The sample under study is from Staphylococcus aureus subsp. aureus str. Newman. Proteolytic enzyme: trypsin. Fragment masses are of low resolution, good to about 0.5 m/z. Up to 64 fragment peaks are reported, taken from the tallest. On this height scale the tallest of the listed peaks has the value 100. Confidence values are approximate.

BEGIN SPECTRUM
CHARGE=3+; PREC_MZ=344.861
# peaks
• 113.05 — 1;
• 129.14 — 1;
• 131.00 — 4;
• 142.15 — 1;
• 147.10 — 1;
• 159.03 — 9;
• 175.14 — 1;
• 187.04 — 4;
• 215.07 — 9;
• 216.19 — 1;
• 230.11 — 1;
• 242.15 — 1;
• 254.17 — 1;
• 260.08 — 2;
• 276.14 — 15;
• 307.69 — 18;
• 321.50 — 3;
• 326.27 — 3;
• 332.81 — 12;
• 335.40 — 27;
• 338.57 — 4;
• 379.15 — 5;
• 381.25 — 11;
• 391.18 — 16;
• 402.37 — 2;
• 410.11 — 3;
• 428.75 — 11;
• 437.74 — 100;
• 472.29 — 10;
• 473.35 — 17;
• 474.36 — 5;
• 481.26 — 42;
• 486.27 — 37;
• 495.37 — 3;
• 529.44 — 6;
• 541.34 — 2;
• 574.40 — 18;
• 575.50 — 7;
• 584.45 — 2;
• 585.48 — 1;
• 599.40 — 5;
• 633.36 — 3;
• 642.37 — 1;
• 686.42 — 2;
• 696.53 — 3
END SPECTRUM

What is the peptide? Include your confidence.
ASLKEIDTR
Reliability: 99%

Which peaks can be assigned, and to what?
131.00,a2
159.03,b2
276.14,y2
379.15,b7 2+
381.25,y6 2+
391.18,y3
428.75,y7-H2O 2+
437.74,y7 2+
472.29,y8-H2O 2+
481.26,y8 2+
529.44,b5
633.36,y5
642.37,b6

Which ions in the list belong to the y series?
y2, y3, y5, y6, y7 and y8.

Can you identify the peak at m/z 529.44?
At m/z 529.44 the ion is b5, which denotes the first 5 residues (ASLKE), charge 1+.

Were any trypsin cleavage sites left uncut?
1 missed, following K4.